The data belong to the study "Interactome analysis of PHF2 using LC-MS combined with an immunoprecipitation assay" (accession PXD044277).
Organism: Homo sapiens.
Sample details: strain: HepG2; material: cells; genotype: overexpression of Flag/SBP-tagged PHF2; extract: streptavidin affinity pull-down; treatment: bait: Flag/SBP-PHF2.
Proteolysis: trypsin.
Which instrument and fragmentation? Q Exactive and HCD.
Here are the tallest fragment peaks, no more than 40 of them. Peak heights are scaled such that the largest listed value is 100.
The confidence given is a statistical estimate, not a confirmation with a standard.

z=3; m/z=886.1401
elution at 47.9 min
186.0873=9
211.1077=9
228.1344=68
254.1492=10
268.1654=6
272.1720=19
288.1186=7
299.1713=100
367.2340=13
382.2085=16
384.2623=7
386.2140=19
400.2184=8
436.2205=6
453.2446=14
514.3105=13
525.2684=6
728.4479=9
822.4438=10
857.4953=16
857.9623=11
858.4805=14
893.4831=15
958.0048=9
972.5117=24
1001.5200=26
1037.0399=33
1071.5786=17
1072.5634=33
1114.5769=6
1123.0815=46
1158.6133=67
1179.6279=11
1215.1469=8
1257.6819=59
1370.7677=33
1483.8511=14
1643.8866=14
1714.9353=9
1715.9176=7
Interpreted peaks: 272.1720 = y2 | 386.2140 = y3 | 514.3105 = y4 | 728.4479 = y6 | 857.4953 = y7 | 972.5117 = y8 | 1071.5786 = y9 | 1158.6133 = y10 | 1257.6819 = y11 | 1370.7677 = y12 | 1483.8511 = y13 | 1643.8866 = y14 | 822.4438 = y14^2+ | 1714.9353 = y15 | 857.9623 = y15^2+ | 893.4831 = y16^2+ | 958.0048 = y17^2+ | 1001.5200 = y18^2+ | 1037.0399 = y19^2+ | 1072.5634 = y20^2+ | 1123.0815 = y21^2+ | 1179.6279 = y22^2+ | 1215.1469 = y23^2+ | 228.1344 = b2 | 299.1713 = b3 | 1114.5769 = y21-NH3^2+ | 211.1077 = b2-NH3 | 186.0873 = int. NA | 288.1186 = int. ASE | 400.2184 = int. NALT
Best hit: INALTAASEAAC(cam)LIVSVDETIKNPR, 0.99
PTMs: carbamidomethylation on C12 | Chemical formula: C113H194N32O39S | Calculated mass: 2655.3902 Da | Precursor error: +3.1 ppm | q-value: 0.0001 | Species: Homo sapiens | Precursor neutral mass: 2655.398 Da | Order not fixed by the main ion series: I1-N2, T20-I21, P24-R25